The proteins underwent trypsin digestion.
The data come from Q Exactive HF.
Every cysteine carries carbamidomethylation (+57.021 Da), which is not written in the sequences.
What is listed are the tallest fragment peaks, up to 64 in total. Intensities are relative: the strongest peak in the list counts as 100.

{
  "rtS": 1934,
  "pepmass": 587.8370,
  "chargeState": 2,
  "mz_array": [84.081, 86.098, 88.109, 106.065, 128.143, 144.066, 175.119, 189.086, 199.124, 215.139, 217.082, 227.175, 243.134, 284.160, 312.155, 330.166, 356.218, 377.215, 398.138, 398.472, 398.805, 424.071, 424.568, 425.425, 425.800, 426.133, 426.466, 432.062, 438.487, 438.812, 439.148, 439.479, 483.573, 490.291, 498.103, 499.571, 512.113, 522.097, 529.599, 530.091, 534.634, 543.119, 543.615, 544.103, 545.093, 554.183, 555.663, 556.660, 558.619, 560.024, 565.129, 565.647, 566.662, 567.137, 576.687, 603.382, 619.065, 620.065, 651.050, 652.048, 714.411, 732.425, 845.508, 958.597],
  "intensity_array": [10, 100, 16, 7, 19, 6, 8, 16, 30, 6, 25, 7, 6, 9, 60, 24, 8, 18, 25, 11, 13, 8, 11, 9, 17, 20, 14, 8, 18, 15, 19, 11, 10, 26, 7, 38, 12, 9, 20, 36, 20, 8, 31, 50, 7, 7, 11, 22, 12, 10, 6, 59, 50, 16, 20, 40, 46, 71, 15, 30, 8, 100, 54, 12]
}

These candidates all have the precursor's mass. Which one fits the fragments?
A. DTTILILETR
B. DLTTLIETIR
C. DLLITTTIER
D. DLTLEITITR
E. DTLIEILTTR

Answer: E

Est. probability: 0.99
Peak assignments: y1 (175.119), y3 (377.215), y5 (603.382), y6 (732.425), y7 (845.508), y8 (958.597), b2 (217.082), b3 (330.166), y6-H2O (714.411), b3-H2O (312.155), a2 (189.086), int LIE (356.218), immonium L/I (86.098)